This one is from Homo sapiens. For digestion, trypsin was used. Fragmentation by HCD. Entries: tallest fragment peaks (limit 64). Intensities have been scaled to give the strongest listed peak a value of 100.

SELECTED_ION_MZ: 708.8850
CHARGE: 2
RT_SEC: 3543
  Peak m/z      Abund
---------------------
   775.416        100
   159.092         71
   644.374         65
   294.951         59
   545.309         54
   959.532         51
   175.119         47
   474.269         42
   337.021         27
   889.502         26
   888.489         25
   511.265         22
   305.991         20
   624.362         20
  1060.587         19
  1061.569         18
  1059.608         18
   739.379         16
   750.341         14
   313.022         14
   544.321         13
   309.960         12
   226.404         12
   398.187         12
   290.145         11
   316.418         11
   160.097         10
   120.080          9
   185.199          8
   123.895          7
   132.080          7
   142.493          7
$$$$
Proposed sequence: LGWTALMVAAIN(deam)R
P(correct): 99%
Other candidates: none
Explained intensity: 63%
Bond coverage: 9 of 12
Taxon: Homo sapiens
Order taken from the database: L1-W3, A10-I11
Annotation: 159.092 W immonium, 160.097 W immonium iso1, 175.119 y1, 290.145 y2, 474.269 y4, 511.265 b5-H2O, 545.309 y5, 624.362 b6-H2O, 644.374 y6, 775.416 y7, 888.489 y8, 959.532 y9, 1060.587 y10